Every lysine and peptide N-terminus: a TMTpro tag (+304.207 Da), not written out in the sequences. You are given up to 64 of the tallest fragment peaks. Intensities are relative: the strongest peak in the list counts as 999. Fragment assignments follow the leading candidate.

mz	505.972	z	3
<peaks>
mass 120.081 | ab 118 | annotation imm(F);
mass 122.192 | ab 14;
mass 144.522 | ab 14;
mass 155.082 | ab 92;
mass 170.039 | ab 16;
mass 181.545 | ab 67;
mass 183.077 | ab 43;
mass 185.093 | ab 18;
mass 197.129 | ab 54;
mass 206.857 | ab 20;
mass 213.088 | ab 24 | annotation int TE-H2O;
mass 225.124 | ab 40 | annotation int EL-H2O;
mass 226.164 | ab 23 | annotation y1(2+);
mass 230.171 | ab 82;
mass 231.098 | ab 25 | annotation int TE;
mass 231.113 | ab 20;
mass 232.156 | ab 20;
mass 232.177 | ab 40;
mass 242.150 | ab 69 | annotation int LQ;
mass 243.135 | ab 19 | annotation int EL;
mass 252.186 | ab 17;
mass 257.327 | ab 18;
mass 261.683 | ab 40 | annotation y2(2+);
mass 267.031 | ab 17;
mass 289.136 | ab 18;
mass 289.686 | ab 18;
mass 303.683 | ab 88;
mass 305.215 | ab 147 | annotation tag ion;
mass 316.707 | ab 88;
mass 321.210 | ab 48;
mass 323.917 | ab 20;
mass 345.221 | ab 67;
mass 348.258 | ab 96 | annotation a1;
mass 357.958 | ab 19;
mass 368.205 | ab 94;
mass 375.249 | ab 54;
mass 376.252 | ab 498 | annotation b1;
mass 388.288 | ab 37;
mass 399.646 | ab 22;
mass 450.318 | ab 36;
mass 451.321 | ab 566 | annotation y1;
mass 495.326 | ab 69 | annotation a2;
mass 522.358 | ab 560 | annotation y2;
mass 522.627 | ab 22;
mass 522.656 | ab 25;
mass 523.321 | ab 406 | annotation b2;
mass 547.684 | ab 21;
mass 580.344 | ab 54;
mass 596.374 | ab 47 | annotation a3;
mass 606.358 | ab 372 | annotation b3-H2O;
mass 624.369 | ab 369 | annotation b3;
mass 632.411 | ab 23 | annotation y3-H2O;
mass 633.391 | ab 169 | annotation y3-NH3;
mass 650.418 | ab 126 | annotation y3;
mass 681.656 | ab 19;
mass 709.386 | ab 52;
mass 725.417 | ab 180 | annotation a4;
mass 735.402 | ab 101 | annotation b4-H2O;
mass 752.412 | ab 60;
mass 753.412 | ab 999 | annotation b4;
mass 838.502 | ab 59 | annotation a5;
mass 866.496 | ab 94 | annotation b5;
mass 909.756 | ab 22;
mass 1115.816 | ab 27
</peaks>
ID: AFTELQAK, very strong, 99%
Modifications: only the fixed ones; Theoretical neutral mass: 1514.8954 Da; Matched intensity: 78%; Backbone bonds with an ion: 7 of 7; From protein: Prefoldin subunit 1 (Pfdn1, Q9CWM4); Taxon: Mus musculus; Order not shown by the fragments: none

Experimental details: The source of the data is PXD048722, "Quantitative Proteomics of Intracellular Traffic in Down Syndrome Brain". The analysed material came from Mus musculus. Conditions of this sample: strain: Ts65Dn x B6C3F1 offspring; material: cerebral cortex synaptic fraction; extract: Triton-insoluble synaptic fraction. The sample was digested using trypsin. Data were collected on Orbitrap Fusion.